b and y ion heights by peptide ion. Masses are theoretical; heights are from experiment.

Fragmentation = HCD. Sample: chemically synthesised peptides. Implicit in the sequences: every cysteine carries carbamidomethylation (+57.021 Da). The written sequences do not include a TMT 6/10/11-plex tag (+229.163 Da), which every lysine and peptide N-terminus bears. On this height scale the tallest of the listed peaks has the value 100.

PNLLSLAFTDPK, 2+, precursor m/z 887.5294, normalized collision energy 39
376.276 <12> "y1"
441.266 <8> "b2"
473.328 <100> "y2"
554.350 <11> "b3"
588.355 <2> "y3"
667.434 <11> "b4"
754.466 <10> "b5"
836.472 <2> "y5"
867.550 <6> "b6"
907.509 <2> "y6"
938.587 <7> "b7"
1085.656 <3> "b8"
1107.625 <2> "y8"
1186.703 <1> "b9"
1301.730 <9> "b10"

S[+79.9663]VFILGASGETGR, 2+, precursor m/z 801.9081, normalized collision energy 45
175.119 <100> "y1"
232.140 <32> "y2"
333.188 <91> "y3"
397.169 <47> "b1"
462.231 <8> "y4"
519.252 <15> "y5"
606.284 <17> "y6"
643.305 <23> "b3"
677.321 <10> "y7"
734.343 <59> "y8"
756.389 <12> "b4"
847.427 <40> "y9"
960.511 <19> "y10"
1107.579 <17> "y11"
1206.648 <9> "y12"

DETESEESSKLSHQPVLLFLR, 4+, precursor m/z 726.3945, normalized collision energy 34
175.119 <7> "y1"
288.203 <2> "y2"
345.197 <3> "b1"
429.284 <11> "y7^2+"
435.271 <7> "y3"
474.240 <3> "b2"
548.355 <12> "y4"
561.843 <2> "y9^2+"
575.287 <4> "b3"
618.710 <1> "y14^3+"
639.986 <20> "b13^3+"
661.440 <19> "y5"
682.672 <66> "b14^3+"
704.330 <11> "b4"
704.739 <1> "y16^3+"
715.023 <3> "b15^3+"
748.046 <6> "b16^3+"
760.508 <9> "y6"
785.741 <4> "b17^3+"
790.888 <18> "b10^2+"
840.530 <2> "y12^2+"
847.430 <19> "b11^2+"
857.561 <100> "y7"
884.046 <2> "y13^2+"
890.946 <41> "b12^2+"
910.153 <2> "b20^3+"
920.405 <9> "b6"
927.562 <4> "y14^2+"
959.476 <23> "b13^2+"
985.619 <9> "y8"
992.083 <2> "y15^2+"
1023.505 <11> "b14^2+"
1049.447 <4> "b7"
1122.678 <2> "y9"
1209.710 <1> "y10"

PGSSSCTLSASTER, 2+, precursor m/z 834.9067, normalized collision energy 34
175.119 <100> "y1"
304.162 <7> "y2"
327.223 <5> "b1"
384.244 <23> "b2"
471.276 <23> "b3"
492.241 <11> "y4"
558.308 <19> "b4"
563.278 <13> "y5"
645.341 <11> "b5"
650.310 <19> "y6"
763.394 <14> "y7"
805.371 <23> "b6"
864.442 <9> "y8"
906.419 <28> "b7"
1019.503 <28> "b8"
1024.473 <12> "y9"
1106.535 <24> "b9"
1111.505 <23> "y10"
1177.572 <18> "b10"
1198.537 <14> "y11"
1264.604 <11> "b11"
1285.569 <11> "y12"
1342.590 <11> "y13"
1494.694 <22> "b13"

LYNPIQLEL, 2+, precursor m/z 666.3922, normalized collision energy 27
132.102 <2> "y1"
261.145 <11> "y2"
343.254 <3> "b1"
374.229 <14> "y3"
502.287 <10> "y4"
506.318 <6> "b2"
620.361 <100> "b3"
712.424 <4> "y6"
717.413 <5> "b4"
830.497 <97> "b5"
958.556 <78> "b6"
1071.640 <27> "b7"
1200.683 <3> "b8"

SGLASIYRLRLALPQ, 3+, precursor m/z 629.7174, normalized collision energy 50
147.076 <81> "y1"
244.129 <100> "y2"
317.202 <17> "b1"
374.224 <34> "b2"
487.308 <54> "b3"
539.316 <8> "b8^2+"
558.345 <51> "b4"
595.858 <7> "b9^2+"
645.377 <52> "b5"
665.404 <31> "y11^2+"
697.436 <3> "y6"
700.922 <3> "y12^2+"
730.451 <12> "b11^2+"
757.464 <9> "y13^2+"
758.461 <24> "b6"
921.524 <8> "b7"
1329.800 <5> "y11"

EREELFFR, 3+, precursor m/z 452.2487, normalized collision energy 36
175.119 <82> "y1"
235.132 <3> "y3^2+"
258.161 <23> "b2^2+"
322.187 <45> "y2"
322.682 <13> "b3^2+"
359.213 <19> "b1"
387.203 <95> "b4^2+"
443.745 <52> "b5^2+"
469.256 <100> "y3"
498.767 <23> "y7^2+"
517.279 <66> "b6^2+"
582.340 <72> "y4"
590.814 <23> "b7^2+"
711.382 <31> "y5"
773.399 <11> "b4"
840.425 <20> "y6"
886.483 <11> "b5"
1033.552 <10> "b6"

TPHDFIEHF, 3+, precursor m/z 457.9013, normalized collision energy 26
166.086 <31> "y1"
283.168 <62> "b3^2+"
303.145 <31> "y2"
331.218 <33> "b1"
340.682 <94> "b4^2+"
414.216 <60> "b5^2+"
428.271 <9> "b2"
432.188 <12> "y3"
470.758 <23> "b6^2+"
535.279 <100> "b7^2+"
545.272 <19> "y4"
565.330 <5> "b3"
603.809 <20> "b8^2+"
680.357 <9> "b4"
692.340 <33> "y5"
807.367 <49> "y6"
827.425 <6> "b5"
940.509 <7> "b6"
944.426 <4> "y7"
1069.552 <26> "b7"

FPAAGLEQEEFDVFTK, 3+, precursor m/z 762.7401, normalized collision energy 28
376.276 <41> "y1"
377.239 <18> "b1"
477.323 <59> "y2"
545.328 <18> "b3"
616.366 <16> "b4"
624.392 <100> "y3"
673.387 <21> "b5"
723.460 <26> "y4"
786.471 <42> "b6"
838.487 <26> "y5"
915.514 <43> "b7"
985.556 <14> "y6"
1043.572 <21> "b8"
1114.598 <9> "y7"
1172.615 <12> "b9"
1243.641 <4> "y8"
1301.657 <12> "b10"
1563.753 <3> "b12"

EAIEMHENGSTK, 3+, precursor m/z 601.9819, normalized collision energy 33
359.213 <7> "b1"
376.276 <19> "y1"
430.250 <11> "b2"
432.735 <1> "y6^2+"
470.742 <70> "b6^2+"
477.323 <27> "y2"
501.264 <27> "y7^2+"
535.263 <69> "b7^2+"
543.334 <17> "b3"
564.355 <22> "y3"
566.785 <18> "y8^2+"
592.284 <34> "b8^2+"
620.795 <17> "b9^2+"
621.377 <50> "y4"
664.311 <4> "b10^2+"
672.377 <91> "b4"
723.366 <3> "y11^2+"
735.420 <79> "y5"
803.417 <100> "b5"
864.462 <46> "y6"
940.476 <6> "b6"
1001.521 <4> "y7"
1069.519 <1> "b7"

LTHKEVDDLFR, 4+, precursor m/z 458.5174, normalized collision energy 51
175.119 <48> "y1"
291.184 <5> "b3^2+"
313.544 <1> "b4^3+"
322.187 <16> "y2"
343.254 <100> "b1"
435.271 <29> "y3"
444.302 <86> "b2"
469.813 <3> "b4^2+"
550.298 <14> "y4"
581.361 <5> "b3"
665.325 <7> "y5"
764.394 <3> "y6"
893.436 <1> "y7"